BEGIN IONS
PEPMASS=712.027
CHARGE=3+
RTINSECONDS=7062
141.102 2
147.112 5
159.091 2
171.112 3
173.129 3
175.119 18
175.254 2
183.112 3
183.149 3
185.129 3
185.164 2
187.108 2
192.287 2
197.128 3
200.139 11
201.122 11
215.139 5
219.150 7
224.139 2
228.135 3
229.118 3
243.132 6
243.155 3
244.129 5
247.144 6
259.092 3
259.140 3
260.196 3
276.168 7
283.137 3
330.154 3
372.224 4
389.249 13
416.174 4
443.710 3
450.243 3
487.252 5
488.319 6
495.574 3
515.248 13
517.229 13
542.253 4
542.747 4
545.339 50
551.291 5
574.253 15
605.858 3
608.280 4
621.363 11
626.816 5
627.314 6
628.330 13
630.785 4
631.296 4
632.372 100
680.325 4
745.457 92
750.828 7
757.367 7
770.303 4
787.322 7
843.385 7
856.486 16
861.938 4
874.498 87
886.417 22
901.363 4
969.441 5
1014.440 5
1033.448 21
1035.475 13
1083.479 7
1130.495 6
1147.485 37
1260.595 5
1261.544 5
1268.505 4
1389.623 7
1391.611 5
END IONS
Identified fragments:
y1 175.119
y2 276.168
y3 389.249
y4 488.319
y5 545.339
y6 632.372
y7 745.457
y8 874.498
b2 247.144
b4 515.248
b5 628.330
b6 757.367
b7 886.417
b7^2 443.710
b8 1033.448
b8^2 517.229
b9 1147.485
b9^2 574.253
b10 1260.595
b10^2 630.785
b11 1389.623
y2-NH3 259.140
y3-NH3 372.224
y8-H2O 856.486
a2 219.150
a4 487.252
internal-IS-CO 173.129
internal-IS-H2O 183.112
internal-IT-H2O 197.128
internal-NL-CO 200.139
internal-IS 201.122
internal-IT 215.139
internal-NL 228.135
internal-LE 243.132
internal-SGV 244.129
internal-EE 259.092
internal-FMH 416.174
Likeliest peptide: VFMHLEEM[Oxidation]NLEISGVITR
Confidence: near certain, 99%
PTMs: oxidation on M8; Matched intensity: 77%; Bonds covered: 15 of 17; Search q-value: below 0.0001

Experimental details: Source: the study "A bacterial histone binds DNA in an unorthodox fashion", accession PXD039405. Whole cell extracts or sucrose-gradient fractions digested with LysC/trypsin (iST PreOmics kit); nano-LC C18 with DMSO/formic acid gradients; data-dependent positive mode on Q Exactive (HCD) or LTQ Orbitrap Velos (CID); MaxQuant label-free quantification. Digestion was done with trypsin. The spectra were recorded with HCD fragmentation.